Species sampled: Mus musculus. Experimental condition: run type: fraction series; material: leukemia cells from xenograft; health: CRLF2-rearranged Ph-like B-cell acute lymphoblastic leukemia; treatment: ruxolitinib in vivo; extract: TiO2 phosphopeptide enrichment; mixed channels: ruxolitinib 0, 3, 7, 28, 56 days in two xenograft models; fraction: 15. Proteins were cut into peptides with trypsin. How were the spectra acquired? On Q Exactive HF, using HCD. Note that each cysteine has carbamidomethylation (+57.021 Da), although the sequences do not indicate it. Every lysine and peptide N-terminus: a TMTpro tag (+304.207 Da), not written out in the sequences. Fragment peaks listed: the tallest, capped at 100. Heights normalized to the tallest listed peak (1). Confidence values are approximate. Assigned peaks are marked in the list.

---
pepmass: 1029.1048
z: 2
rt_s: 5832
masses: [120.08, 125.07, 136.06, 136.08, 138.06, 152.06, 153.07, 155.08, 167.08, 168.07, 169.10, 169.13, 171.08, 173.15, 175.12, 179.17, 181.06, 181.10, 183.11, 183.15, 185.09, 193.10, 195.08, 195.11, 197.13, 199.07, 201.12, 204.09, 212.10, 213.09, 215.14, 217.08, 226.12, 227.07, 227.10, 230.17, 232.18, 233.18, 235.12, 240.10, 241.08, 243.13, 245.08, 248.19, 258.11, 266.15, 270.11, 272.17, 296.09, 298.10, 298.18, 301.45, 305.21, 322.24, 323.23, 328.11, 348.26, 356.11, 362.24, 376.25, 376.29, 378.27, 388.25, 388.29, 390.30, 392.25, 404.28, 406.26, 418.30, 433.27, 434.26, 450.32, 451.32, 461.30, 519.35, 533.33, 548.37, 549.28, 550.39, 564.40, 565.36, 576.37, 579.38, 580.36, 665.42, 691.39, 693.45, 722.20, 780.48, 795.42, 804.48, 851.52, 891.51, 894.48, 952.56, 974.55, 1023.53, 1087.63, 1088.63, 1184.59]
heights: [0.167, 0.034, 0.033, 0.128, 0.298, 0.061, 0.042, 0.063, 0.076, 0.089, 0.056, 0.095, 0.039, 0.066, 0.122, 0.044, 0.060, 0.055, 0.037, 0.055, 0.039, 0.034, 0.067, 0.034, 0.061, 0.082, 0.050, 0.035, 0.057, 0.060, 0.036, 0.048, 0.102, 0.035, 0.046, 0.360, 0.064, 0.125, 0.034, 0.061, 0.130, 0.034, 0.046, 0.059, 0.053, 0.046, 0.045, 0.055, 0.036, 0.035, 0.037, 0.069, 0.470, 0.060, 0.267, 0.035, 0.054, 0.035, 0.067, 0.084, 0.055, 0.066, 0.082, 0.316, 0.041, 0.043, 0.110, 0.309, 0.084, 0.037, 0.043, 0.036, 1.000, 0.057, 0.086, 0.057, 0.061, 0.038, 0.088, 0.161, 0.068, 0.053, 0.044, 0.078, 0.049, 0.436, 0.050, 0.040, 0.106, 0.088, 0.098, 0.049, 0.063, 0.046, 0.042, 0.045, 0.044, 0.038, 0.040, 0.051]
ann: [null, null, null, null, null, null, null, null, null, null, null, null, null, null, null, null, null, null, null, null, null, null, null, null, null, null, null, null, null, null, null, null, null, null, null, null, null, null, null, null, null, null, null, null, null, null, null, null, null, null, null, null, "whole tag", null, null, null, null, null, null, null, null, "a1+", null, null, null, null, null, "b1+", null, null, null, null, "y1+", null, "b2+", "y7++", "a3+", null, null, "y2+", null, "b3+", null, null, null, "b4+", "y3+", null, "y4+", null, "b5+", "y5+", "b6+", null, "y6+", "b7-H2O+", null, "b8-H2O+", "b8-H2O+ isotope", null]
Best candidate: TIGDLSTLTASEIK
Reliability: 99%
Intensity explained: 36%
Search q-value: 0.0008
Protein: Telomere-associated protein RIF1 (Rif1, Q6PR54)
Organism: Mus musculus
Observed mass: 2056.195 Da
Residues the ladder does not order: none